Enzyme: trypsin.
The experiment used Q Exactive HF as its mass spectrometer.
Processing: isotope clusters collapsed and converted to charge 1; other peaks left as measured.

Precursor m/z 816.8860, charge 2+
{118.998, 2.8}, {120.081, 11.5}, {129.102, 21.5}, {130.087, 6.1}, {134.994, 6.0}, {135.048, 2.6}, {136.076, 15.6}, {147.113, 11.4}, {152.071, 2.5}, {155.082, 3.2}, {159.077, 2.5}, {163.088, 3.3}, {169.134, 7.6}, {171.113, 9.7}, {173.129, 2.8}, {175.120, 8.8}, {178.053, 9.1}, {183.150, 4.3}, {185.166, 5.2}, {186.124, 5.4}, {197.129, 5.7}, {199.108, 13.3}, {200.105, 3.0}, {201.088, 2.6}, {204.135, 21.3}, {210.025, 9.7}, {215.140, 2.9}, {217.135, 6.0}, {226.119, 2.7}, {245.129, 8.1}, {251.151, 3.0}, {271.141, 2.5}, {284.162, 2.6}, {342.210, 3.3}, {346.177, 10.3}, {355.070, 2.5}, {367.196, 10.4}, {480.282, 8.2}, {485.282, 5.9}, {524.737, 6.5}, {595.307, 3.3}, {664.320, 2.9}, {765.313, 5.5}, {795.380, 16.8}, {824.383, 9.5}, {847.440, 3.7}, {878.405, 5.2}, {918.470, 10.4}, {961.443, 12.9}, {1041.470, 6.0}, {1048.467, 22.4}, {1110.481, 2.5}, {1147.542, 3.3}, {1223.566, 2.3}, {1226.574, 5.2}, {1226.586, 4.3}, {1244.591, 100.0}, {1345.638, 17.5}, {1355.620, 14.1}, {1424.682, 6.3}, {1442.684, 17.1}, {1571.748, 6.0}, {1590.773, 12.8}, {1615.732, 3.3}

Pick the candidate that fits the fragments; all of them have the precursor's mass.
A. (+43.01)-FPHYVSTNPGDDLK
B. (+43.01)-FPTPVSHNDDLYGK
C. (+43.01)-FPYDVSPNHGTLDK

(B)
Matched b and y fragment ions: 3 for A, 13 for B and 3 for C.

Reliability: 0.90
What each peak is: 147.113 [y1] | 204.135 [y2] | 367.196 [y3] | 480.282 [y4] | 595.307 [y5] | 824.383 [y7] | 961.443 [y8] | 1048.467 [y9] | 524.737 [y9^2+] | 1147.542 [y10] | 1244.591 [y11] | 1345.638 [y12] | 1442.684 [y13] | 129.102 [y1-H2O] | 130.087 [y1-NH3] | 186.124 [y2-H2O] | 1226.574 [y11-H2O] | 664.320 [y12-H2O^2+] | 1424.682 [y13-H2O] | 163.088 [a1] | 169.134 [int PV-CO] | 171.113 [int PT-CO] | 197.129 [int PV] | 199.108 [int PT] | 284.162 [int PVS] | 120.081 [immonium F] | 136.076 [immonium Y]